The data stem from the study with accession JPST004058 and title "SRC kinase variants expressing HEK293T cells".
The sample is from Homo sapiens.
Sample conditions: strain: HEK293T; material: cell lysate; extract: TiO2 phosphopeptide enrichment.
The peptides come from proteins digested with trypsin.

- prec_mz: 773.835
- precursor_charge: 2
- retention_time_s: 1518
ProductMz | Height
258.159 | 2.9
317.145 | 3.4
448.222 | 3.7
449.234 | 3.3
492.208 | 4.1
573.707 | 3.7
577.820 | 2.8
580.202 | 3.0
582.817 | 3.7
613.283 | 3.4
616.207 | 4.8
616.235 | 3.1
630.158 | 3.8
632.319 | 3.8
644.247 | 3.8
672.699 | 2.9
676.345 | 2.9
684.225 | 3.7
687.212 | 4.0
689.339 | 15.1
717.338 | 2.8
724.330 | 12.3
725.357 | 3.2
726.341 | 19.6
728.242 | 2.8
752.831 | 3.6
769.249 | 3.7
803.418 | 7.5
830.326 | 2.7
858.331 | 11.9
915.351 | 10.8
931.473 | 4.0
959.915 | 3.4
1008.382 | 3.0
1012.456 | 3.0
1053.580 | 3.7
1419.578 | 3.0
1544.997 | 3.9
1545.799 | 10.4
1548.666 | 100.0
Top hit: KDY(+79.97)EEIGPSIC(+57.02)R (confidence 0.90)
Modifications: phosphorylation on Y3 and carbamidomethylation on C11 | Formula: C62H100N17O25PS | Calculated mass: 1545.6535 Da | Share of listed intensity explained: 17% | Backbone bonds with an ion: 3 of 11 | Source protein: Actin-related protein 3 (ACTR3, P61158) | Protein positions: 398-409 | Order taken from the database: K1-E4, E5-I6, P8-R12
Ion assignments: y6 at 689.339, b6 at 858.331, b7 at 915.351, b4 at 616.207, y8 at 931.473, y5 at 632.319